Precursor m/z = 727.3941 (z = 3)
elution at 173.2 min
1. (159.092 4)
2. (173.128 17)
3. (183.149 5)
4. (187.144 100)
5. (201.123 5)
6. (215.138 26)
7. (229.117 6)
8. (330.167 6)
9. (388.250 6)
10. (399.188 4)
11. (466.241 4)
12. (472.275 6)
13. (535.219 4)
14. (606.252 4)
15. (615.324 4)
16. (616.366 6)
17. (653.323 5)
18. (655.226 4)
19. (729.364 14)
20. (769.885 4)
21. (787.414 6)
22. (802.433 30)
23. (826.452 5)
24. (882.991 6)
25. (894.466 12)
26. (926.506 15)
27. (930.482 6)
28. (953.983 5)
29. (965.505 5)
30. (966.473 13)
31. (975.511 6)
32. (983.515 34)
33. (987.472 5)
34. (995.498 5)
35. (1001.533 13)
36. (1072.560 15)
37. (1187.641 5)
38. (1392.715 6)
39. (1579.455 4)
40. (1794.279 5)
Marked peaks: 173.128 is internal SL-CO, 187.144 is a2, 201.123 is internal SL, 215.138 is b2, 229.117 is internal LD, 330.167 is b3, 388.250 is y3, 399.188 is b4-H2O, 466.241 is internal SIHQ, 616.366 is y5, 802.433 is y7, 930.482 is y8, 983.515 is y18 2+, 995.498 is b9, 1001.533 is y9, 1072.560 is y10
Suggested sequence: TLDSLSIHQLAAQGELDQLK (prob. 0.90)
Mods: none; Molecular formula: C94H158N26O33; Precursor error: +5.5 ppm; Intensity explained: 66%; Bond coverage: 9 of 19; Protein: DNA-binding protein RFXANK (RFXANK, O14593); Neutral mass: 2179.160 Da

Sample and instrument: The sample analysed here came from Homo sapiens. Sample details: material: peripheral blood mononuclear cell nuclear extract; treatment: none (nuclear proteome); extract: nuclear extract, FASP digest; method: label-free, SAX fractionation; fraction: SAX pH 5. Fragmentation = HCD.